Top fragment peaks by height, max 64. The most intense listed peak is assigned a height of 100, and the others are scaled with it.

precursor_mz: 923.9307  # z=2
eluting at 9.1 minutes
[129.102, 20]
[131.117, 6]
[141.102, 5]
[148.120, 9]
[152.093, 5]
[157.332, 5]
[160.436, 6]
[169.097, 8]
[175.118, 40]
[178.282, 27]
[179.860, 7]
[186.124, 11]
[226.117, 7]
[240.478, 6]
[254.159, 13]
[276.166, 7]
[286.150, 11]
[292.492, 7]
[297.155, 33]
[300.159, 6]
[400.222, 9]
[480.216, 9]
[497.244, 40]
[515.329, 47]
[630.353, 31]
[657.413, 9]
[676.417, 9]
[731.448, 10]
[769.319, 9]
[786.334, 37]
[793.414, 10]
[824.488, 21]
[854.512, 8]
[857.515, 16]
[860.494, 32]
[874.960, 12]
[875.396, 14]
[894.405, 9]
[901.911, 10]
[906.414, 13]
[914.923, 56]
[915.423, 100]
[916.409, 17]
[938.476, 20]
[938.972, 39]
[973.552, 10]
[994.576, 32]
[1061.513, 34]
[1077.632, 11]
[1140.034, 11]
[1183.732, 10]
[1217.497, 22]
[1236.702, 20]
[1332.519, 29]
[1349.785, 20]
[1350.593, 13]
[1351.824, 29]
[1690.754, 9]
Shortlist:
1. RPQDSSDTQSDDVIQR (0.90)
Modifications: none | Elemental formula: C72H119N25O32 | Mass error: +0.8 ppm | Bonds covered: 7 of 15 | Protein match: Predicted gene 1140 (Gm14692, A2BH01) | Location: 15-30 | Protein's organism: Mus musculus | Precursor neutral mass: 1845.847 Da | Residues whose order the peaks leave open: Q3-D4, S5-D7, T8-D11, V13-Q15
Ions assigned:
[129.102, 20] ?
[131.117, 6] ?
[141.102, 5] ?
[148.120, 9] ?
[152.093, 5] ?
[157.332, 5] ?
[160.436, 6] ?
[169.097, 8] ?
[175.118, 40] y1
[178.282, 27] ?
[179.860, 7] ?
[186.124, 11] ?
[226.117, 7] internal-PQ
[240.478, 6] ?
[254.159, 13] b2
[276.166, 7] ?
[286.150, 11] y2-NH3
[292.492, 7] ?
[297.155, 33] ?
[300.159, 6] ?
[400.222, 9] ?
[480.216, 9] b4-NH3
[497.244, 40] b4
[515.329, 47] y4
[630.353, 31] y5
[657.413, 9] ?
[676.417, 9] ?
[731.448, 10] ?
[769.319, 9] ?
[786.334, 37] b7
[793.414, 10] ?
[824.488, 21] ?
[854.512, 8] ?
[857.515, 16] ?
[860.494, 32] ?
[874.960, 12] ?
[875.396, 14] ?
[894.405, 9] ?
[901.911, 10] ?
[906.414, 13] ?
[914.923, 56] parent-H2O++
[915.423, 100] parent-NH3++
[916.409, 17] ?
[938.476, 20] ?
[938.972, 39] ?
[973.552, 10] ?
[994.576, 32] ?
[1061.513, 34] y9
[1077.632, 11] ?
[1140.034, 11] ?
[1183.732, 10] ?
[1217.497, 22] b11
[1236.702, 20] ?
[1332.519, 29] b12
[1349.785, 20] ?
[1350.593, 13] y12
[1351.824, 29] ?
[1690.754, 9] y15

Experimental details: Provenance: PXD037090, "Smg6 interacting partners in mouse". Species of origin: Mus musculus. Adult mouse testis lysate in nondenaturing buffer; IP with anti-SMG6, anti-SMG7 or rabbit IgG on Dynabeads Protein G; washed; nanoLC (C18, 30 min gradient) Orbitrap MS with HCD data-dependent acquisition. The sample: material: chromatoid body from testis; genotype: Smg6 germ-cell conditional knockout (Ngn3-Cre); extract: DDX4 immunoprecipitation (chromatoid body isolation). Proteins were proteolysed with trypsin. For these measurements the instrument was LTQ Orbitrap Elite and fragmentation was done by HCD.